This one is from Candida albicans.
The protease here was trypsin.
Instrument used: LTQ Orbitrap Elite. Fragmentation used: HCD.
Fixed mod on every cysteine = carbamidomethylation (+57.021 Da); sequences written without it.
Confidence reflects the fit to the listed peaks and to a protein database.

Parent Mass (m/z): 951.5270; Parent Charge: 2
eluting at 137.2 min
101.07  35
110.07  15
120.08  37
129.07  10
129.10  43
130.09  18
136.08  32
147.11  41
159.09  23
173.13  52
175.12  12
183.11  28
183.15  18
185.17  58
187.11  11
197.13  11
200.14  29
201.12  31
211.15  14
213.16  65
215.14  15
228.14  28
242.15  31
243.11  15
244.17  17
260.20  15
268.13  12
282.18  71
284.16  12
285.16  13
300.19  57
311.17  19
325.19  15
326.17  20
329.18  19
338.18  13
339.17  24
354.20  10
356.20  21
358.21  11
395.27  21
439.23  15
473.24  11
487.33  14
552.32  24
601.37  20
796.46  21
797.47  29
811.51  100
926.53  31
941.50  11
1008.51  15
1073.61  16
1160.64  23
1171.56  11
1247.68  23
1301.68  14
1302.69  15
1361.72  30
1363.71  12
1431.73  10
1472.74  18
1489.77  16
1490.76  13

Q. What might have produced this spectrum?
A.
#1 IVSIQNSSFDPLNNLIK (confidence 99%)

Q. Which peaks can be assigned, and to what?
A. immonium Q 101.07; immonium F 120.08; y1-H2O 129.10; y1-NH3 130.09; y1 147.11; SI-CO internal 173.13; SI-H2O internal 183.11; PL-CO internal 183.15; a2 185.17; VS internal 187.11; LN-CO internal 200.14; SI internal 201.12; PL internal 211.15; b2 213.16; LN internal 228.14; IQ internal 242.15; QN internal 243.11; y2 260.20; b3-H2O 282.18; b3 300.19; SIQ-H2O internal 311.17; PLN internal 325.19; DPL internal 326.17; SIQ internal 329.18; IQN internal 356.20; b4-H2O 395.27; y4 487.33; PLNNL internal 552.32; y5 601.37; y7 811.51; y8 926.53; y9 1073.61; y10 1160.64; b11-NH3 1171.56; y11 1247.68; b12 1301.68; b12 isotope 1302.69; y12 1361.72; y13-NH3 1472.74; y13 1489.77

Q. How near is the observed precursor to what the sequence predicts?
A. We calculate m/z 951.5202, so the error is +7.2 ppm.

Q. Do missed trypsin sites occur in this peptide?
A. Zero.

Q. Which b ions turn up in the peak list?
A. b2, b3 and b12.